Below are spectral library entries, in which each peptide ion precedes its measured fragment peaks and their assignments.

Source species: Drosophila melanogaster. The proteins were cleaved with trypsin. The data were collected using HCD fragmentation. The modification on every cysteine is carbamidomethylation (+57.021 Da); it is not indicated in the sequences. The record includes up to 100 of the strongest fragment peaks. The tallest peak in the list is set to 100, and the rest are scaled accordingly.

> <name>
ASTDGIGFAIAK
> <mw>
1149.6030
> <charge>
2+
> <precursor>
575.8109
# Mass	Int.	Annotation
101.072	5
110.072	35
113.072	15
116.071	4
120.081	43	immonium F
129.103	66	y1-H2O
130.087	36	y1-NH3
131.082	21	a2
132.102	8
133.044	10
136.076	14
141.066	6	b2-H2O
143.082	5
143.118	8
147.113	59	y1
157.134	6
158.093	6
159.077	24	b2
161.093	8
171.077	11
171.113	5
175.119	8
185.129	5
186.088	9
189.088	18
199.073	8
200.103	4
200.140	8	y2-H2O
201.124	5	y2-NH3
203.140	12
205.098	5
209.469	56
217.083	16
217.137	8
218.151	41	y2
224.104	5
228.135	8	internal-GIG
242.115	17	b3-H2O
242.151	5
245.132	5
251.151	9
256.094	16	internal-TDG-H2O
274.104	16	internal-TDG
276.135	20	internal-GFA
276.172	7
286.104	6
286.140	10	internal-DGI
294.182	36
302.153	10
303.398	16
331.235	15	y3
332.194	4
341.183	13
343.126	4
347.173	6
357.142	5	b4-H2O
359.194	5
361.136	5	internal-STDG
361.224	5
373.192	6
384.235	5
389.220	11	internal-IGFA
402.271	14	y4
407.266	11
438.199	4
446.242	5
460.257	8
487.769	8	y10-H2O^2
510.803	6
520.352	7
549.342	13	y5
561.269	6
601.186	8
602.191	9
606.363	100	y6
617.326	4
629.182	22
630.185	27
644.305	6
651.395	10
657.408	7
658.414	7
694.438	8
714.271	4
715.278	9
719.448	25	y7
722.434	23
742.268	16
743.270	36
776.469	61	y8
807.522	6
835.519	20
836.475	6
855.352	6
856.354	19
873.481	5	y9-H2O
891.496	46	y9
949.562	16
992.534	17
1020.596	7
Posterior probability: 99%

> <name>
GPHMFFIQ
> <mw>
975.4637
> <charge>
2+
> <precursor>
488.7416
# Mass	Int.	Annotation
101.072	9	immonium Q
102.056	3
103.055	2
109.223	2
110.072	12	immonium H
120.081	61	immonium F
129.103	19
130.051	55	y1-NH3
130.087	4
133.061	4
136.076	11
144.785	3
147.077	60	y1
147.114	4
153.128	3
157.134	3
166.087	4
168.081	4
169.134	3
171.114	4
173.129	3
175.120	7
183.150	5
186.088	3
189.124	3
195.092	2
196.101	6
197.129	4
199.181	4
200.140	5
205.650	3
210.206	58
211.145	5
213.087	3
215.140	4
233.166	6
235.121	4
238.026	3
243.134	3	y2-NH3
252.036	4
260.161	5	y2
270.046	100
274.131	4	b3-H2O
274.182	3
292.141	4	b3
296.025	5
296.062	66
297.033	23
298.140	3
303.390	9
303.412	8
314.036	9
315.043	10
332.047	53
340.052	13
341.024	9
347.184	3
352.052	8
358.062	16
370.062	6
371.070	15
395.189	3	a4
397.051	8
405.226	3
414.052	39
423.182	4	b4
426.185	3	internal-MFF
491.247	3
510.282	4
512.290	4
545.304	5
570.252	10	b5
607.340	3
613.367	4
641.323	6
689.325	5	a6
692.374	3
717.319	28	b6
719.220	3
802.409	4	a7
830.406	4	b7
862.479	4
Posterior probability: 95%

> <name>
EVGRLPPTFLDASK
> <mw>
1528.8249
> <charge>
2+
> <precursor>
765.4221
# Mass	Int.	Annotation
101.072	12
104.274	5
110.072	18
120.038	5
120.081	42	immonium F
129.103	58	y1-H2O
130.087	20	y1-NH3
136.076	44
143.118	6
145.736	6
147.113	36	y1
148.094	5
158.093	5
159.818	6
166.087	6
169.134	12
171.114	7
171.150	5
173.129	7
175.120	16
179.049	7
185.093	5
185.129	5
187.145	25
197.129	17
199.144	5
199.181	14
201.087	7
201.124	17	a2
210.026	6
210.680	8
210.691	100
210.704	22
210.712	26
210.722	23
210.730	16
212.140	5
214.119	7
215.140	17
216.135	16	y2-H2O
221.094	10
227.176	14
229.119	15	b2
234.145	39	y2
235.109	6
242.151	10
243.135	17
244.167	7
249.160	7
263.103	6
274.189	9
303.389	19
303.411	16
305.183	37	y3
311.171	8
329.183	5
376.186	6	internal-FLD
390.082	9
407.202	6
420.210	12	y4
442.241	23	b4
468.295	15
489.148	9
517.312	7
518.335	7
527.333	11	a5
533.295	8	y5
555.326	17	b5
596.354	7
664.238	5
671.340	16	internal-PPTFLD
684.408	18
709.435	7
733.890	6
737.357	6
756.418	14	precursor-H2O^2
797.491	7
821.484	11
832.472	7	b8-H2O
850.478	16	b8
878.467	8	y8
947.496	16
957.513	8	y9-H2O
975.518	28	y9
997.549	29	b9
1067.477	9
1082.638	10	a10
1088.622	6
1110.635	11	b10
1188.577	10
1195.547	11
1225.658	54	b11
1296.700	27	b12
1383.734	15	b13
Posterior probability: 99%

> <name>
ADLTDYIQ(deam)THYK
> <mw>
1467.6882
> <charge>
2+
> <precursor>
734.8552
# Mass	Int.	Annotation
110.072	24	immonium H
115.087	5
120.081	6
129.103	16	y1-H2O
130.087	12	y1-NH3
136.076	32	immonium Y
141.066	21
142.123	7
147.113	20	y1
152.107	5
159.077	20	a2
171.150	41
185.165	17
187.072	42	b2
187.145	20	internal-LT-CO
189.088	5	internal-TD-CO
197.129	12	internal-LT-H2O
199.145	74
201.124	21	internal-DL-CO
209.911	52
213.161	12
215.140	30	internal-LT
217.083	11	internal-TD
229.119	15	internal-DL
239.115	14	internal-TH
243.099	6
249.160	7	internal-YI-CO
251.103	9	internal-DY-CO
254.151	6
267.207	8
272.162	12	a3
273.136	14	internal-HY-CO
277.156	5	internal-YI
279.098	10	internal-DY
300.157	42	b3
301.131	27	internal-HY
303.393	13
305.114	5
310.177	40	y2
312.156	24	internal-DLT-H2O
312.229	37
327.203	6
330.167	25	internal-DLT
350.147	7	internal-Q(deam)TH-H2O
355.198	10
356.182	7
365.183	12
368.158	15	internal-Q(deam)TH
380.146	15	internal-TDY
383.193	26	b4-H2O
392.182	5	internal-DYI
401.204	22	b4
402.179	13	internal-THY
402.235	32
418.198	7
429.227	5	y3-H2O
445.194	5	internal-DLTD
447.237	62	y3
465.236	7
480.210	6
481.243	8	internal-IQ(deam)TH
489.268	26
498.221	11	b5-H2O
516.233	12	b5
531.222	10	internal-Q(deam)THY
548.285	65	y4
585.280	8	y9^2
616.313	10
622.274	7
634.277	6
644.310	18
645.361	28
659.319	15	y5-H2O
661.287	10	b6-H2O
677.328	69	y5
679.294	7	b6
731.337	6
741.323	8
759.332	10
760.391	32
790.413	79	y6
807.366	10
832.387	6
842.371	6
860.382	9
894.401	5
922.395	14
935.466	5	y7-H2O
946.466	27
953.476	85	y7
1023.447	9
1050.493	8	y8-H2O
1060.510	54
1068.503	100	y8
1151.544	13	y9-H2O
1159.578	39
1169.552	82	y9
1179.533	5
1272.666	20
1282.645	11	y10
Posterior probability: 99%

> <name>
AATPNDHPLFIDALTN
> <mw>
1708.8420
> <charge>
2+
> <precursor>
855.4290
# Mass	Int.	Annotation
110.072	5	immonium H
115.087	5	a2
120.081	29	immonium F
129.103	9
133.061	56	y1
136.076	5
143.082	16	b2
147.114	6
159.077	5	internal-DA-CO
169.098	7
173.093	9	internal-AT
175.120	17
185.129	6	internal-AL
186.125	6
187.072	6	internal-DA
187.145	6	internal-LT-CO
197.093	7
197.129	8	internal-LT-H2O
199.072	7
199.109	10	internal-TP
211.145	6	internal-PL
214.119	50
215.140	26	internal-LT
216.099	19	y2-H2O
217.083	33	y2-NH3
228.135	7
229.119	8	internal-ID
230.114	7
233.166	6
234.109	100	y2
243.134	6
244.094	5
244.130	25	b3
282.184	5
286.177	6	internal-ALT
300.157	20	internal-IDA
303.405	20
322.188	11
327.131	6	internal-PND
327.205	14
329.184	11	y3-H2O
343.199	5
347.194	6	y3
376.188	5	internal-FID
399.225	6
401.206	7	y4-NH3
435.273	11
436.196	6
464.191	9	internal-PNDH
525.262	12
560.777	8
575.783	8
582.342	7
583.344	7
586.327	5	internal-PLFID
637.813	14	b12-H2O^2
646.819	9	b12^2
668.346	5
674.328	8	internal-PNDHPL
675.561	5
689.300	7	b7-H2O
692.360	5
695.427	9
696.428	9
707.312	25	b7
748.907	10
812.462	6
821.397	8
824.471	23
828.493	7
838.484	6
917.454	9	b9
934.483	7
953.568	8
955.524	13
1036.529	8	a10
1049.509	27
1064.516	25	b10
1080.621	7
1081.622	8
1120.550	17
1177.605	18	b11
1196.639	5
1221.593	8
1233.625	5
1234.629	7
1252.669	5
1253.678	15
1254.680	27
1292.632	21	b12
1335.672	9	a13
1346.660	5
1363.494	5
1363.669	50	b13
1382.714	7
1383.717	17
1448.748	10
1476.746	14	b14
1477.762	20	b14 iso1
1496.806	7
Posterior probability: 99%